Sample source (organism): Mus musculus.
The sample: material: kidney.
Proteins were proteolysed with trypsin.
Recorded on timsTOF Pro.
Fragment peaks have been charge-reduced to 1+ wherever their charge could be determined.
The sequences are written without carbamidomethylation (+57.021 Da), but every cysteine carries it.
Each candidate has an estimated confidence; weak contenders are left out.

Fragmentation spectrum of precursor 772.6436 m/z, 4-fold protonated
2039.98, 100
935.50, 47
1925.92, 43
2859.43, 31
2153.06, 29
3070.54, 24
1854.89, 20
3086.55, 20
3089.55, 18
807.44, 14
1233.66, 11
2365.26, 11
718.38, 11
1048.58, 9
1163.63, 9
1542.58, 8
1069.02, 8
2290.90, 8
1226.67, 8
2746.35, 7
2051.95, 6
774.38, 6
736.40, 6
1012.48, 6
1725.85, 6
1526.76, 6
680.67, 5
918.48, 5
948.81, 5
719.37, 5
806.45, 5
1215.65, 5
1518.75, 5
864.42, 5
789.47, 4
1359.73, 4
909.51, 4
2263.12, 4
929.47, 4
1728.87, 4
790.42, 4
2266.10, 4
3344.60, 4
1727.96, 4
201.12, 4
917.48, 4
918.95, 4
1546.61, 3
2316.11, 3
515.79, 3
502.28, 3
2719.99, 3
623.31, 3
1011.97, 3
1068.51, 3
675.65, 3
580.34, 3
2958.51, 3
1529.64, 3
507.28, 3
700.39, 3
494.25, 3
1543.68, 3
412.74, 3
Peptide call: EVLGHSIAQLNAENDHPFYYK[hydroxyisobutyryl]IDTVK, probability 70%; alternatively EVLGHSIAQLNAENDHPFYYKIDTVK[hydroxyisobutyryl], probability 15%
From protein: Kininogen-1 (Kng1, O08677)
Residues: 279-304
Precursor neutral mass: 3086.545 Da
Fragment matches, taking the likeliest candidate:
  2039.98 y16
  935.50 b9
  1925.92 y15
  2859.43 y24
  2153.06 y17
  1854.89 y14
  807.44 b8
  1233.66 b12
  718.38 b7-H2O
  1048.58 b10
  2746.35 y23
  736.40 b7
  1725.85 y13
  680.67 y16³⁺
  918.48 b9-NH3
  1215.65 b12-H2O
  789.47 y6
  1359.73 y10
  2263.12 y18-H2O
  201.12 a2
  917.48 b9-H2O
  918.95 y14-H2O²⁺
  515.79 b10-H2O²⁺
  623.31 b6
  1011.97 y16-NH3²⁺
  1068.51 b19²⁺
  2958.51 y25